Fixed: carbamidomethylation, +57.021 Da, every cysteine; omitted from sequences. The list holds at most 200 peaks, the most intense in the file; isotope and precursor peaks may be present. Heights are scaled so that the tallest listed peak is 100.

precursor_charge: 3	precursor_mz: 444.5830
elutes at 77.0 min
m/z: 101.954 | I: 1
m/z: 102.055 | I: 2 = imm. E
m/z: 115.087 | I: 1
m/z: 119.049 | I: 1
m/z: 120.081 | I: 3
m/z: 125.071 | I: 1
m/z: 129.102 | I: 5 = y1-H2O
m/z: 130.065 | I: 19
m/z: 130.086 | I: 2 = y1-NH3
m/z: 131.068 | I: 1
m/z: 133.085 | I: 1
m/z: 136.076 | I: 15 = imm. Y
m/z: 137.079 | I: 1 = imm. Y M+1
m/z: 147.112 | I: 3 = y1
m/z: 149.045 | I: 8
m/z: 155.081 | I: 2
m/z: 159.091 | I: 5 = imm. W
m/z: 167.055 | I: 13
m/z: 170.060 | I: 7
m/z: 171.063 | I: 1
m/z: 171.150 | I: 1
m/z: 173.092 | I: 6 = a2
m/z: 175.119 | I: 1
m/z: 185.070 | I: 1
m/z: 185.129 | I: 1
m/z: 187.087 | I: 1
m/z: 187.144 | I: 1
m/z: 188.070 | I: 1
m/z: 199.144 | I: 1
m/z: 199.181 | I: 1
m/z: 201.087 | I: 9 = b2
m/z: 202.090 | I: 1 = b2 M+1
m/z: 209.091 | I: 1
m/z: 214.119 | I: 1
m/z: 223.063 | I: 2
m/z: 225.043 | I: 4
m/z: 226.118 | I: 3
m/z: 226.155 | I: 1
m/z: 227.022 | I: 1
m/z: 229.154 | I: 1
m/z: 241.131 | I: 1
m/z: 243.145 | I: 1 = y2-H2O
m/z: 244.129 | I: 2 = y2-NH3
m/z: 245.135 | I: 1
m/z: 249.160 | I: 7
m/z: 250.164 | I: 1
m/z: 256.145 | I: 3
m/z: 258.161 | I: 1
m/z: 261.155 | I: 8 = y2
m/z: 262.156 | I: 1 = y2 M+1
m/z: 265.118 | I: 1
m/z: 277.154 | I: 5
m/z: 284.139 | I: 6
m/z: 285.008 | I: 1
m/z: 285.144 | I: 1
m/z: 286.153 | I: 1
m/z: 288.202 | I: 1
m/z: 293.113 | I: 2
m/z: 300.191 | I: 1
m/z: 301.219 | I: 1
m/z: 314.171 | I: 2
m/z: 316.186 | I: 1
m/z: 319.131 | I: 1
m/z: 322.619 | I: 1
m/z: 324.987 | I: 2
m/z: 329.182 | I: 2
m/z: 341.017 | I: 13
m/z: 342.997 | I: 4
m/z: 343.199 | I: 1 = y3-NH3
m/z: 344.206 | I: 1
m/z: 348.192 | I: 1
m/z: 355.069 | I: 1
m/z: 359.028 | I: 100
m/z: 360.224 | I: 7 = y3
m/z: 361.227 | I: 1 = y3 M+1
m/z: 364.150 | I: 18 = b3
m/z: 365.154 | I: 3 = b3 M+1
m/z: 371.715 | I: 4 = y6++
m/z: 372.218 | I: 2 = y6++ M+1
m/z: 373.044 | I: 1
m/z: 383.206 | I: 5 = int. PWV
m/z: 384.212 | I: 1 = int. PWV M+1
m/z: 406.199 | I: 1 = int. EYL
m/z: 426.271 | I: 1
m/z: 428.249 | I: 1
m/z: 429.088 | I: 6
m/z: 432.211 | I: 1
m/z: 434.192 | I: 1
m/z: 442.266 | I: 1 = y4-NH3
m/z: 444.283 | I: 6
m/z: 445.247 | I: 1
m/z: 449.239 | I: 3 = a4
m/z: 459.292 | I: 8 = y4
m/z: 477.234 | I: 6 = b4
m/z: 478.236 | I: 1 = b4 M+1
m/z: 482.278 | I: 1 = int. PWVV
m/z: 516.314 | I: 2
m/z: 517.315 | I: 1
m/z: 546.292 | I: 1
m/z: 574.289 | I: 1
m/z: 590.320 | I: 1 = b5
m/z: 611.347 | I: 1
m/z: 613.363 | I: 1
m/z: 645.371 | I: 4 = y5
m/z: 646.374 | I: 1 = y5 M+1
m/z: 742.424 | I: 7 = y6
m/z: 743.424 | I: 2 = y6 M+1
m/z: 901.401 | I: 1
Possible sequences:
- AEYLIPWVVNK, probability 99%
Mods: none; Chemical formula: C65H98N14O16; Monoisotopic mass: 1330.7285 Da; Precursor mass error: -1.0 ppm; Explained intensity: 35%; Bonds covered: 9 of 10; Order taken from the database: A1-E2

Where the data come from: Taxonomy: Segatella baroniae B14. Protein extraction, SDS-PAGE, in-gel tryptic digest, STAGE tips; nano-LC (C18, 110 min gradient) on Q Exactive HF-X, label-free quantification with MaxQuant. Recorded for this sample: strain: B14; material: cells; medium: M2-B. Enzyme: trypsin. Precursors were fragmented using HCD.